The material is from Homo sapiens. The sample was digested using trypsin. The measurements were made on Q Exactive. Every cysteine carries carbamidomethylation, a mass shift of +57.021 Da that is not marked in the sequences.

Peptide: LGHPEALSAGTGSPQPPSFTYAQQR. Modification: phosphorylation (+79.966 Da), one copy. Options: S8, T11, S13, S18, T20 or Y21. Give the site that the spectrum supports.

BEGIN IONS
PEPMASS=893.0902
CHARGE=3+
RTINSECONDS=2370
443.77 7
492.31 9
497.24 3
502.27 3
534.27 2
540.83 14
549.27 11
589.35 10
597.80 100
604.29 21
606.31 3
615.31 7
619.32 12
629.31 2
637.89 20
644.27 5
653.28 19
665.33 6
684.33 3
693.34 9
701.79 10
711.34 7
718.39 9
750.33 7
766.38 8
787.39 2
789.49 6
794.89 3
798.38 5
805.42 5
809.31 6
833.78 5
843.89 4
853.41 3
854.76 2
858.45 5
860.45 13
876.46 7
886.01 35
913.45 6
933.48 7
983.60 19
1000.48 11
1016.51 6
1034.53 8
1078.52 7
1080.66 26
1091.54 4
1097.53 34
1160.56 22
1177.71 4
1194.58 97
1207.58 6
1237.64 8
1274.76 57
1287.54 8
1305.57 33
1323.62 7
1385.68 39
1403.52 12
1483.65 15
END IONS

The site is S13, and the peptide is written LGHPEALSAGTGS[Phospho]PQPPSFTYAQQR. b11 at 1034.53 and b12 at 1091.54 can be explained by S13 but not by T11. It is S13, and not S8, that fits b9 at 876.46, b10 at 933.48 and b11 at 1034.53. For y10++ at 597.80, y9 at 1097.53 and y10 at 1194.58, S13 gives a match and placement on S18 gives none.

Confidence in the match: probable, 90%
Peak identities:
- 502.27: y4
- 534.27: b5
- 549.27: y9++
- 597.80: y10++
- 629.31: b14-H3PO4++
- 665.33: y5
- 693.34: b15-H3PO4++
- 718.39: b7
- 766.38: y6
- 805.42: b8
- 858.45: b9-H2O
- 876.46: b9
- 913.45: y7
- 933.48: b10
- 1000.48: y8
- 1016.51: b11-H2O
- 1034.53: b11
- 1091.54: b12
- 1097.53: y9
- 1160.56: b13-H3PO4
- 1194.58: y10
- 1385.68: b15-H3PO4
- 1483.65: b15